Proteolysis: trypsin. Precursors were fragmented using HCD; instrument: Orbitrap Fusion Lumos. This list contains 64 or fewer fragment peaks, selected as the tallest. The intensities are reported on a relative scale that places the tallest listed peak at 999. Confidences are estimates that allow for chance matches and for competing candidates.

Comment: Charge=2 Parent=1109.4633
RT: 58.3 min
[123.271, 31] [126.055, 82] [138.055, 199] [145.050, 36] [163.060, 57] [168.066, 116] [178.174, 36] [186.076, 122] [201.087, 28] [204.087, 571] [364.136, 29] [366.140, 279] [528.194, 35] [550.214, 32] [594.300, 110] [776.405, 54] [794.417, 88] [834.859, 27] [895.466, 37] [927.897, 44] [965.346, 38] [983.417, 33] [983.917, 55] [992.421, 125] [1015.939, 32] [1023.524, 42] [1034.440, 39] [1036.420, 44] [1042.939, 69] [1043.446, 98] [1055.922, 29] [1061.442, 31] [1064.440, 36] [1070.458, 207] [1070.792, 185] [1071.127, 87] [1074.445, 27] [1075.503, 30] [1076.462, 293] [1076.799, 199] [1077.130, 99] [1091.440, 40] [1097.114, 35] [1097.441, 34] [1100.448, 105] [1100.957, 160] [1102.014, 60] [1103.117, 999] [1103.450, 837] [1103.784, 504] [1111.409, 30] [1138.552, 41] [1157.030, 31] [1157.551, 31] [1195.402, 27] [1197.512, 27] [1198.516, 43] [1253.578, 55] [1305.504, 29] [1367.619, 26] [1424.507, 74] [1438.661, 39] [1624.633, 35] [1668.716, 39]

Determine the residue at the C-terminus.
Aspartate, symbol D.

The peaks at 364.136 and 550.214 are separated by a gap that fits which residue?
The match is tryptophan (W): gap 186.078, residue mass 186.079.

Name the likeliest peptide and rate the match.
ASAGHAVSITQDDGGADDWETD
How sure: 99%
Lower-ranked matches: none close

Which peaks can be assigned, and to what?
precursor-NH3++ at 1100.957, b20++ at 992.421, b7 at 594.300, precursor-H2O++ at 1100.448, b21++ 13C at 1043.446, b9 at 794.417, y13 at 1424.507, b21++ at 1042.939, b13 at 1253.578, b20-NH3++ at 983.917, b9-H2O at 776.405, b19++ at 927.897, b11 at 1023.524, b12 at 1138.552, b16 at 1438.661, b21-NH3++ at 1034.440, b18 at 1668.716, y9 at 965.346, b10 at 895.466, y15 at 1624.633, b20-H2O++ at 983.417, y4 at 550.214, y3 at 364.136, b18++ at 834.859, y11 at 1195.402, b15 at 1367.619

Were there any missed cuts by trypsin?
Zero.